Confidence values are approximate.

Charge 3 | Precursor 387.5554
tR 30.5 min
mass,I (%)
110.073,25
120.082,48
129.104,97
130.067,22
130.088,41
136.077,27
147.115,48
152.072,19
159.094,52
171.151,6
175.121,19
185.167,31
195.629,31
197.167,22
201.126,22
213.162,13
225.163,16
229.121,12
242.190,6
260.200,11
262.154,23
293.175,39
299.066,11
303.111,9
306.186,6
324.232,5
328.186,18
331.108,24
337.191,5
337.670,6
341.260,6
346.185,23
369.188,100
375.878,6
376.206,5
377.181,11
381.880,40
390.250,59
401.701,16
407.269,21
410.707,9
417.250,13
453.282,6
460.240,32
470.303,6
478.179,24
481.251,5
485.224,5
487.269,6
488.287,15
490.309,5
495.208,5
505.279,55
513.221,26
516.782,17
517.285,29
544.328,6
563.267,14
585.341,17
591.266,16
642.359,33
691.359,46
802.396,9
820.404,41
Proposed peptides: {"KIVEWDSRK": "99%"}
Formula: C52H85N15O15
Bond coverage: 7 of 8
Protein match: CD48 antigen (CD48, P09326)
Residues: 65-73
Neutral mass: 1159.644 Da
Ions assigned: 129.104 [y1-H2O], 390.250 [y3], 505.279 [y4], 159.094 [imm. W], 147.115 [y1], 691.359 [y5], 130.088 [y1-NH3], 820.404 [y6], 381.880 [parent-NH3 3+], 460.240 [y7 2+], 195.629 [y3 2+], 346.185 [y5 2+], 516.782 [y8 2+], 401.701 [y6-H2O 2+], 225.163 [b2-NH3], 802.396 [y6-H2O], 410.707 [y6 2+], 242.190 [b2], 470.303 [b4], 487.269 [y4-H2O], 337.670 [y5-NH3 2+], 341.260 [b3], 324.232 [b3-NH3]

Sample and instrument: The sample was taken from Homo sapiens. Note that fragmentation was by HCD.